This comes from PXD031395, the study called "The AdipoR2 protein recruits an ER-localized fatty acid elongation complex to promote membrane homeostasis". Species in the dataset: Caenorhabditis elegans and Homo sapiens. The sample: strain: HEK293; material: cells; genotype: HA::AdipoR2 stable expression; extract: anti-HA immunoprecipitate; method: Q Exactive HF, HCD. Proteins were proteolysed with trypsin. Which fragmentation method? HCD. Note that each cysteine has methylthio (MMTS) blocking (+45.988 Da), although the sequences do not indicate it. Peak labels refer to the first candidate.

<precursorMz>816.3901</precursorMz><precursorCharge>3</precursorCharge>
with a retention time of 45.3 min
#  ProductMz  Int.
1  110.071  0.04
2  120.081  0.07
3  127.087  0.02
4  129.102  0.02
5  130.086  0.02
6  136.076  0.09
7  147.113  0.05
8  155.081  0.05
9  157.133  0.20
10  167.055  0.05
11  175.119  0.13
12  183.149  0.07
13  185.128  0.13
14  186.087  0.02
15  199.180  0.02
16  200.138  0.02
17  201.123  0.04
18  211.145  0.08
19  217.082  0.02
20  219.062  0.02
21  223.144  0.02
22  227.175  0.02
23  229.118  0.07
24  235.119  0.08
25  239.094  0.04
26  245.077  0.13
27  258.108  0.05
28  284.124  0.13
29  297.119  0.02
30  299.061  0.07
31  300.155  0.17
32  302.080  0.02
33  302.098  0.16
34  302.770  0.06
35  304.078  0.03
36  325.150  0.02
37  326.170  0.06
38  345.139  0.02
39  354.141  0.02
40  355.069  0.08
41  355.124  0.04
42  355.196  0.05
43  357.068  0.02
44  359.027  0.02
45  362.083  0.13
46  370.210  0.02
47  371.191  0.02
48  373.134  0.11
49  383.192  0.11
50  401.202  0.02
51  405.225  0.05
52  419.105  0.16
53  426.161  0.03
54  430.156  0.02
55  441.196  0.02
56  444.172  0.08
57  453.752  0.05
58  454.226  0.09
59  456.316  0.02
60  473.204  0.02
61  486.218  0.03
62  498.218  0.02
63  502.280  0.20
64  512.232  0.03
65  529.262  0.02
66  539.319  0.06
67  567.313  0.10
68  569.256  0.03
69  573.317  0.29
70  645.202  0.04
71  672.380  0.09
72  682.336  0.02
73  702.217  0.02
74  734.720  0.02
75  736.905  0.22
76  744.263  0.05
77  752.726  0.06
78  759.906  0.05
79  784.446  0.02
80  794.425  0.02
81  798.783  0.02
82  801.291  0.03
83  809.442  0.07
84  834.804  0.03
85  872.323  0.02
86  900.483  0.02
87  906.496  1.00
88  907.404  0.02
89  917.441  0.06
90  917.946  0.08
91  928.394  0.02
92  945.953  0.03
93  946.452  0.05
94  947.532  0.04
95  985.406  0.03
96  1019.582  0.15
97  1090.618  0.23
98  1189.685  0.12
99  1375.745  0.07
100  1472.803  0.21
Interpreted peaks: 175.119 [y1] | 405.225 [y3] | 502.280 [y4] | 573.317 [y5] | 672.380 [y6] | 809.442 [y7] | 906.496 [y8] | 453.752 [y8 2+] | 1019.582 [y9] | 1090.618 [y10] | 1189.685 [y11] | 1375.745 [y13] | 1472.803 [y14] | 736.905 [y14 2+] | 794.425 [y15 2+] | 917.441 [y17 2+] | 945.953 [y18 2+] | 185.128 [b2] | 300.155 [b3] | 486.218 [b5] | 157.133 [a2] | 127.087 [GP-CO internal] | 155.081 [GP internal] | 183.149 [LP-CO internal] | 186.087 [GAG internal] | 201.123 [LD-CO internal] | 211.145 [LP internal] | 217.082 [DE-CO internal] | 229.118 [LD internal] | 235.119 [PH internal] | 245.077 [DE internal] | 258.108 [EGA internal] | 284.124 [PGE internal] | 302.098 [DEG internal] | 304.078 [GPC internal] | 362.083 [PCD internal] | 373.134 [DEGA internal] | 383.192 [PGEV internal] | 419.105 [GPCD internal] | 454.226 [PGEVA internal] | 567.313 [PGEVAL internal] | 645.202 [PCDPGE internal] | 110.071 [H immonium] | 917.946 [y17 2+ isotope] | 946.452 [y18 2+ isotope]
Assignment: ALDEGAGPCDPGEVALPHVAPMVR
Probability correct: 0.99
Competing matches: none close
Chemical formula: C104H167N29O33S3; Calculated monoisotopic mass: 2446.1443 Da; Explained intensity: 75%; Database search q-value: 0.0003; From protein: SH2 domain-containing protein 3A (SH2D3A, Q9BRG2); Position in protein: 456-479; Organism: Homo sapiens; Residues the ladder does not order: A1-L2, E4-G5, P8-C9, G12-E13, M22-V23